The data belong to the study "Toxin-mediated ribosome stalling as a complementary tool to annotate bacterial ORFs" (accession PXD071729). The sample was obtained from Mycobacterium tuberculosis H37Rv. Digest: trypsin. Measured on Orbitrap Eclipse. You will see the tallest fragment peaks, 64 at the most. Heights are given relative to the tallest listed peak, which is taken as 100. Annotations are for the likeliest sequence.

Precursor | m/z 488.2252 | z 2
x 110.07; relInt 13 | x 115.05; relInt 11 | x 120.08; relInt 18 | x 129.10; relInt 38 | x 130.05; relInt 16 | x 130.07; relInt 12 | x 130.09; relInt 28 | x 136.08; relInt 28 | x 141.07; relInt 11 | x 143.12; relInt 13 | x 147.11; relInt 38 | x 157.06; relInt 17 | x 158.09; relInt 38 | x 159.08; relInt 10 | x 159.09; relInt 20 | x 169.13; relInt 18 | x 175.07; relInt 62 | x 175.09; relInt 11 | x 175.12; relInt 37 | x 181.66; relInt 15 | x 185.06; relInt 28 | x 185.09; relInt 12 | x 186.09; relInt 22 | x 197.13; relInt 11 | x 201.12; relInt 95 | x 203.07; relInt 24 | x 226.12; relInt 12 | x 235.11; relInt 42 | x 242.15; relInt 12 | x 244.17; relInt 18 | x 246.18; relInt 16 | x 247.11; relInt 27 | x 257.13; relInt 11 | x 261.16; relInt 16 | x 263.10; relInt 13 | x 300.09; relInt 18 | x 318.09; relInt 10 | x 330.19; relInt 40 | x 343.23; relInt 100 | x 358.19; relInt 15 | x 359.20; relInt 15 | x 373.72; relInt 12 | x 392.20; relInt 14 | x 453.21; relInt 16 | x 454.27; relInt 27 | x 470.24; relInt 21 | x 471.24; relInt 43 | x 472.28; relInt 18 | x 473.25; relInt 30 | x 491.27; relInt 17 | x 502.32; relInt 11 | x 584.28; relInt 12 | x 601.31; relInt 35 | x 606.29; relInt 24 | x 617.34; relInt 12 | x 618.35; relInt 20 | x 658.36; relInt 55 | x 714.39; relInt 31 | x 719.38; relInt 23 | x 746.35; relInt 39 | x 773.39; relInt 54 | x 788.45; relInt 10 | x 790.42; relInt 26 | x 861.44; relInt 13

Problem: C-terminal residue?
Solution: It is lysine (K).

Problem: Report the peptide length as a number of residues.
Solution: It has 8 residues.

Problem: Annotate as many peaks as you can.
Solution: 343.23 [y3], 175.07 [a2], 658.36 [y5], 773.39 [y6], 147.11 [y1], 129.10 [y1-H2O], 185.06 [b2-H2O], 130.09 [y1-NH3], 454.27 [y4-H2O], 203.07 [b2], 159.09 [immonium W], 472.28 [y4], 300.09 [b3-H2O], 246.18 [y2], 318.09 [b3]

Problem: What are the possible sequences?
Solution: {"DSDWEPVK": "99%"}
Likely also present: NAALDVMNK, 2+, precursor 488.25. Ions: 186.09 [b2], 257.13 [b3], 261.16 [y2], 392.20 [y3], 491.27 [y4], 606.29 [y5], 719.38 [y6], 790.42 [y7]